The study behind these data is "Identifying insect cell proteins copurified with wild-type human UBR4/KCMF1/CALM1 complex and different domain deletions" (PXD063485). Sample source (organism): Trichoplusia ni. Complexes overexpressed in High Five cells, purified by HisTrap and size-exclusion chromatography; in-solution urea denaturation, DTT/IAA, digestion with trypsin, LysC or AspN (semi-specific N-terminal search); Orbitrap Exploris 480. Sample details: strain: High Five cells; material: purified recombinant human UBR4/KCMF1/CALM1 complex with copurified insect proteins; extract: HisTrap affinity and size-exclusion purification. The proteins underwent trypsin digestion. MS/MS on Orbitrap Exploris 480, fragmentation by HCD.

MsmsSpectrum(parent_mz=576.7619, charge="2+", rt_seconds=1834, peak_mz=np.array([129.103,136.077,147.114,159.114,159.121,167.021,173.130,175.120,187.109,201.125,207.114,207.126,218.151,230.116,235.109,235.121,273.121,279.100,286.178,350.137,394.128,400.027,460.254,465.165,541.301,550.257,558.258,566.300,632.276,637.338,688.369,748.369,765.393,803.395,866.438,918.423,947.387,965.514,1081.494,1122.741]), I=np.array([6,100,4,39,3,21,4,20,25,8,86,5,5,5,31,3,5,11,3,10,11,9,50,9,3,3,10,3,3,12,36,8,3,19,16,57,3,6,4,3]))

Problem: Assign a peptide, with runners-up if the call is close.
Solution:
#1 AYDDIN[+0.9840]GLDR (0.99)

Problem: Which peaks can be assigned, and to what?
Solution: 136.077 Imm-Y | 175.120 y(1) | 207.114 a(2) | 235.109 b(2) | 273.121 y(2)-NH3 | 279.100 int(YD) | 350.137 b(3) | 394.128 int(YDD) | 460.254 y(4) | 465.165 b(4) | 558.258 y(5)-NH3 | 688.369 y(6) | 803.395 y(7) | 918.423 y(8) | 1081.494 y(9)